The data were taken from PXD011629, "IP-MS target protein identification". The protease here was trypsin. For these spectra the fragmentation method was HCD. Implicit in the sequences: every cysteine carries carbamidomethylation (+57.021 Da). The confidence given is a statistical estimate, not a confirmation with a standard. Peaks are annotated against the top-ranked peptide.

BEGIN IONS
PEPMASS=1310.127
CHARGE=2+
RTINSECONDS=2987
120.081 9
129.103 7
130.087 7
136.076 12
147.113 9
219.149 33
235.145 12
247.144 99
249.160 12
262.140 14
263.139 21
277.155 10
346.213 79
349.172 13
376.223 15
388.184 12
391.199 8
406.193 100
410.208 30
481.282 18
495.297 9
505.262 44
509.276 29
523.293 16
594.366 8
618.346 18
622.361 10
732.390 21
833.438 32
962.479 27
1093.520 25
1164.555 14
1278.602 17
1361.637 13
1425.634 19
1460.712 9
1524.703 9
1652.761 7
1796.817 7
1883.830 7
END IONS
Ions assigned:
406.193,y4+
247.144,b2+
346.213,b3+
505.262,y5+
219.149,a2+
833.438,y8+
410.208,internal FVY
509.276,b4+
962.479,y9+
1093.520,y10+
732.390,y7+
263.139,internal VY
1425.634,y13+
481.282,a4+
618.346,y6+
1278.602,y12+
523.293,internal FVYI
376.223,internal VYI
262.140,y2+
1164.555,y11+
1361.637,y13-CH4SO+
349.172,y3+
388.184,y4-H2O+
136.076,immonium Y
249.160,internal YI-CO
235.145,internal VY-CO
622.361,b5+
277.155,internal YI
120.081,immonium F
1460.712,y14-CH4SO+
147.113,y1+
1524.703,y14+
391.199,internal YIN
594.366,a5+
1652.761,y16+
129.103,y1-H2O+
1796.817,y18+
130.087,y1-NH3+
Suggested sequence: VFVYINSGSGAVM[Oxidation]NAMETNLVGSDK
Conf.: 99%
Modifications: oxidation on M13 | Theoretical neutral mass: 2618.2356 Da | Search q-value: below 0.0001 | From protein: Integrin alpha-4 (ITGA4, P13612) | Protein positions: 339-363 | Taxon: Homo sapiens